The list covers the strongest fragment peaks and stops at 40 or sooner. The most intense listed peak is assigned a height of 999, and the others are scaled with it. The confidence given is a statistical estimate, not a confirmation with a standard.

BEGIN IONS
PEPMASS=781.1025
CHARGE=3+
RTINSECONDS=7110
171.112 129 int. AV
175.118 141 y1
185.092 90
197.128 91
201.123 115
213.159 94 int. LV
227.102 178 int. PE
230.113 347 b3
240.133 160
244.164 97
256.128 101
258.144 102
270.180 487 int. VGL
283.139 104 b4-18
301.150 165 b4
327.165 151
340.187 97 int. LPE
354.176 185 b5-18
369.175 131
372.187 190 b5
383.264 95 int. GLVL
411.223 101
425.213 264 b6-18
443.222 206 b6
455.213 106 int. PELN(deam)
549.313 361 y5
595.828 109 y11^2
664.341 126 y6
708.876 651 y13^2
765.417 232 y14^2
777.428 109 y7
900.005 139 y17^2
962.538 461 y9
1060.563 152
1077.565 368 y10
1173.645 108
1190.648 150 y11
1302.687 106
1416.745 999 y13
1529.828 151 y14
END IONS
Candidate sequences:
#1 TGAAAAVGLVLPELN(deam)GKLDGFAVR selected as M+1, probability 0.90
Formula: C105H174N28O32
Calculated monoisotopic mass: 2339.2849 Da
Intensity explained: 82%
Bond coverage: 14 of 23
Measured neutral mass: 2340.286 Da (M+1 peak)

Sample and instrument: The proteins were cleaved with trypsin. Fragmentation: HCD; instrument: Q Exactive Plus.